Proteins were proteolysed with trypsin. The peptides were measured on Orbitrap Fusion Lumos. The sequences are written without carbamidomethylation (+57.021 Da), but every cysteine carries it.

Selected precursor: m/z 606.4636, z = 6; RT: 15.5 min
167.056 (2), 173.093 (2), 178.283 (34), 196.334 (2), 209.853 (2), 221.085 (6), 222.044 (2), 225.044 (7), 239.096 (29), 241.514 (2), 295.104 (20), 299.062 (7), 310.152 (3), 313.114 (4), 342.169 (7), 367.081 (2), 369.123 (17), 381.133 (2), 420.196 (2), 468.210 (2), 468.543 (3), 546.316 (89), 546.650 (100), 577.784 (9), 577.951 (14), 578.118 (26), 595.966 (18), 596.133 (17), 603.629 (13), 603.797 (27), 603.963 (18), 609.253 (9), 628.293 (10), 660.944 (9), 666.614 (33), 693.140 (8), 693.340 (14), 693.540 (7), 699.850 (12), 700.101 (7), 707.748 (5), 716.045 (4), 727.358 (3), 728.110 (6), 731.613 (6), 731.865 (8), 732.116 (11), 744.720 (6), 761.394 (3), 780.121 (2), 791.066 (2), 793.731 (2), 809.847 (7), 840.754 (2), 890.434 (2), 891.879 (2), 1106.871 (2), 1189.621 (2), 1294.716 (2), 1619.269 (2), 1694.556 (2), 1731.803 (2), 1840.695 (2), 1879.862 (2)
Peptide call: TAHQCIQAHAHM[Oxidation]SEYTDVRLIHKENQPFQK (probable)
Elemental formula: C156H241N49O48S2; Explained intensity: 55%; Order not fixed by the main ion series: T1-A2, Q4-Q7, A8-H11, S13-E14, Y15-D17, V18-K23, N25-K30
Matched peaks: 761.394 [y6], 890.434 [y7], 546.316 [y13^3], 744.720 [y18^3], 793.731 [y19^3], 577.784 [y28^6], 173.093 [b2], 310.152 [b3], 420.196 [b7^2], 628.293 [b11^2], 468.210 [b12^3], 809.847 [b14^2], 666.614 [b17^3], 603.629 [parent-NH3^6], 468.543 [b12^3+i], 546.650 [y13^3+i], 577.951 [y28^6+i], 578.118 [y28^6+2i], 603.797 [parent-NH3^6+i], 603.963 [parent-NH3^6+2i]